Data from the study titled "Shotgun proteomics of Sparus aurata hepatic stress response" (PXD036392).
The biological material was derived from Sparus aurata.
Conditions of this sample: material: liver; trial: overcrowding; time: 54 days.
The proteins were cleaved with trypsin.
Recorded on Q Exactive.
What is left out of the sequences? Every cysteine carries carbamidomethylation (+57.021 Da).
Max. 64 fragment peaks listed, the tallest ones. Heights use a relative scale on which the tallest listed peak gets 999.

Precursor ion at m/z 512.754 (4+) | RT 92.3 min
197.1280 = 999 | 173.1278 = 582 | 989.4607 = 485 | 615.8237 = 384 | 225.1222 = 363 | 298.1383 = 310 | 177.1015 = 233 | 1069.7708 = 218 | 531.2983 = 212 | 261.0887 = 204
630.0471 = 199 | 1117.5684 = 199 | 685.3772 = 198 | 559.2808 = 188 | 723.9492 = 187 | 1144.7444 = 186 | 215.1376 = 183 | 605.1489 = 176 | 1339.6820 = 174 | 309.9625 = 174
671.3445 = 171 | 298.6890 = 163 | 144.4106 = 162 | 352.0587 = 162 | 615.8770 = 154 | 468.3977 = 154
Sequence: ELDSLMEIKDDLDRNNK [90%]
Mods: none; Molecular formula: C84H142N24O33S; Theoretical neutral mass: 2046.9892 Da; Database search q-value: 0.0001; Neutral mass: 2046.987 Da
Fragment annotation: a2 = 215.14; b2-H2O = 225.12; y4 = 531.30; y9^2 = 559.28; y10^2 = 615.82; y11-H2O^2 = 671.34; y8 = 989.46